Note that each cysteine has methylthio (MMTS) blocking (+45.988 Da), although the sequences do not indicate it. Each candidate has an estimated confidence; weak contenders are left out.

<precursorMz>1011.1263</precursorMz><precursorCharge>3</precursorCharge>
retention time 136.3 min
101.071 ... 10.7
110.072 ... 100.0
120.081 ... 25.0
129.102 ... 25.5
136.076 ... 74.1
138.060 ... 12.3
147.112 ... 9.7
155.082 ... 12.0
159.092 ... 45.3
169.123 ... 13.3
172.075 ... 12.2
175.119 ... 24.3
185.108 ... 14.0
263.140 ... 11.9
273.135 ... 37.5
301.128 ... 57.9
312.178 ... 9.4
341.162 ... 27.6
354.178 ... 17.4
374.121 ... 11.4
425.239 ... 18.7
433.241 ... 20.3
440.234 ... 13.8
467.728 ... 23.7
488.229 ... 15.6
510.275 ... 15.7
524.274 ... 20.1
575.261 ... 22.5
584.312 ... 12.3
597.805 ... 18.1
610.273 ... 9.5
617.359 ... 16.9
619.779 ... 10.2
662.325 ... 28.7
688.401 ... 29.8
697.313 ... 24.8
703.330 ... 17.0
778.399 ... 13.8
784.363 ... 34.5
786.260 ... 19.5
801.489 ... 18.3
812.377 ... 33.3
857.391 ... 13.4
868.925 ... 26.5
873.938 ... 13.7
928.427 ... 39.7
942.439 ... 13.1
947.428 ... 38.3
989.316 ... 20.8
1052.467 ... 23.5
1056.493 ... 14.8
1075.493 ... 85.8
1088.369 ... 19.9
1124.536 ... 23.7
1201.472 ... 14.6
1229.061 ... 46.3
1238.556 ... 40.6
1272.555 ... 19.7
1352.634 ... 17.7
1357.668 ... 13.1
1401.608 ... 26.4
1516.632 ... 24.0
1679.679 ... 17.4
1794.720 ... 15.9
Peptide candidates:
#1 PGWFSPGGAAPVLDYDYYGAYSQEQHR [confident, 99%]
Modifications: none
Precursor mass error: -0.1 ppm
Matched intensity: 57%
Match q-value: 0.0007
Protein: Sarcosine dehydrogenase, mitochondrial (SARDH, A0A8V1AFU8)
Residues: 774-800
Precursor neutral mass: 3030.357 Da
Residues the ladder does not order: P1-G2, P6-A9, P11-V12, G19-A20, S22-E24
Fragment ions: y1 (175.119), y2 (312.178), y3 (440.234), y6 (784.363), y7 (947.428), y9 (1075.493), y10 (1238.556), y10++ (619.779), y11 (1401.608), y12 (1516.632), y13 (1679.679), y14 (1794.720), y17++ (1052.467), y22++ (1229.061), y23++ (1272.555), b2 (155.082), b3 (341.162), b4 (488.229), b5 (575.261), b9 (857.391), b10 (928.427), b12 (1124.536), int PGGAA (354.178), int PVLD (425.239), int PVLDYD (703.330), imm(Q) (101.071), imm(H) (110.072), imm(F) (120.081), imm(Y) (136.076), imm(W) (159.092)

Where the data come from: Sampled organism(s): Gallus gallus. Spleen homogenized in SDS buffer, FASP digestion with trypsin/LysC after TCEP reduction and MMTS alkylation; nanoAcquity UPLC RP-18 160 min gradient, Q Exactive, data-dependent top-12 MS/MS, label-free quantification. Recorded for this sample: strain: specific-pathogen-free White Leghorn; material: spleen; time: 4 days post-infection. Peptides were produced with trypsin as the protease. Data were collected on Q Exactive.